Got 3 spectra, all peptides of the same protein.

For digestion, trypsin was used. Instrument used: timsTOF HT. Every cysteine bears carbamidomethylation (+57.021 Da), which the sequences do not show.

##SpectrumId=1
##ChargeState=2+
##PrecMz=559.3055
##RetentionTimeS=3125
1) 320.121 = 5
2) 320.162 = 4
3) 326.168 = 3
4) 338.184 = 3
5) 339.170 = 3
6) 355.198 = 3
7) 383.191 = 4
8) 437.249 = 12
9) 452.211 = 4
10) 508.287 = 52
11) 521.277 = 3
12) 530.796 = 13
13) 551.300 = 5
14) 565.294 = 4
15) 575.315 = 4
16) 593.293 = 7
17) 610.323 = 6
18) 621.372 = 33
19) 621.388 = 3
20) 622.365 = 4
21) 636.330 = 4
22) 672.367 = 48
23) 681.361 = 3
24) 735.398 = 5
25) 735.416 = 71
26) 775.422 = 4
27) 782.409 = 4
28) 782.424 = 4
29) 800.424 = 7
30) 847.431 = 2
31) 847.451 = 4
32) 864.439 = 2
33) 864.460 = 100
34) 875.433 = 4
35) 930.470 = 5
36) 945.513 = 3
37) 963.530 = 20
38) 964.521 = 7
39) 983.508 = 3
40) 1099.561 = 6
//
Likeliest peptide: GPVENLAVYR [0.99]
Labelled peaks: 864.46: y7, 735.42: y6, 508.29: y4, 621.37: y5, 963.53: y8, 530.80: y9++, 437.25: y3, 593.29: b6-NH3, 610.32: b6, 383.19: b4, 355.20: a4, 338.18: y2, 681.36: b7, 945.51: y8-H2O, 847.43: y7-NH3

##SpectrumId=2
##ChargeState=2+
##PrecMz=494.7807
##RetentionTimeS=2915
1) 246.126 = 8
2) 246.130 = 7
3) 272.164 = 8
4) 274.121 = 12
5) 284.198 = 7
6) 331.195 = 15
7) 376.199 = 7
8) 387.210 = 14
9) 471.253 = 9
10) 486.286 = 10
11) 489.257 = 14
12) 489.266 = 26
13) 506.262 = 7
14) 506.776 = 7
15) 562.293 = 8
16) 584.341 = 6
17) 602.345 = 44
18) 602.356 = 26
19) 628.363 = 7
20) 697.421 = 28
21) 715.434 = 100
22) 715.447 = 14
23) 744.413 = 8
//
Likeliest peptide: CIILGTPSK [0.99]
Labelled peaks: 715.43: y7, 697.42: y7-H2O, 489.27: y5, 602.36: y6, 331.20: y3, 387.21: b3, 274.12: b2, 471.25: y5-H2O, 246.13: a2, 284.20: internal-ILG, 584.34: y6-H2O

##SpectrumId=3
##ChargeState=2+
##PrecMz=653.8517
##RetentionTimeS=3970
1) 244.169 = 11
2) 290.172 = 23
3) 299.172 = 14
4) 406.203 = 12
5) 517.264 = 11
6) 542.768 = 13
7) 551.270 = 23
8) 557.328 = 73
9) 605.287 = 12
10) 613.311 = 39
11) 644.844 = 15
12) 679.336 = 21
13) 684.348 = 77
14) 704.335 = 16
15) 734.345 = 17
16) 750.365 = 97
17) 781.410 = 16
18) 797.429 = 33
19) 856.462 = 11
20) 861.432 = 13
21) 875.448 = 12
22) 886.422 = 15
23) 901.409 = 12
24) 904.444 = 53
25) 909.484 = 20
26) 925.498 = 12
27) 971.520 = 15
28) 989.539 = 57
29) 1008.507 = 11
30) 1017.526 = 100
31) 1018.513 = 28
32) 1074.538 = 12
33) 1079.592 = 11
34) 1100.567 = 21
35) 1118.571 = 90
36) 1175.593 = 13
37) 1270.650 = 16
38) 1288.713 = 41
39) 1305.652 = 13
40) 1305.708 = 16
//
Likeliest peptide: WLHNQAPGITGL [0.99]
Labelled peaks: 1017.53: b9, 750.37: b6, 1118.57: b10, 557.33: y6, 904.44: b8, 290.17: y3, 551.27: b4, 1100.57: b10-H2O, 679.34: b5, 644.84: precursor-H2O++, 886.42: b8-H2O, 1175.59: b11

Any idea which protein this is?
Uncharacterized protein (A0A6M4B741, Pseudomonas phage).

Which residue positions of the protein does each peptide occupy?
WLHNQAPGITGL (16-27), CIILGTPSK (65-73), GPVENLAVYR (178-187).

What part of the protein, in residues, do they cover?
6% of the sequence (31 out of 504 residues).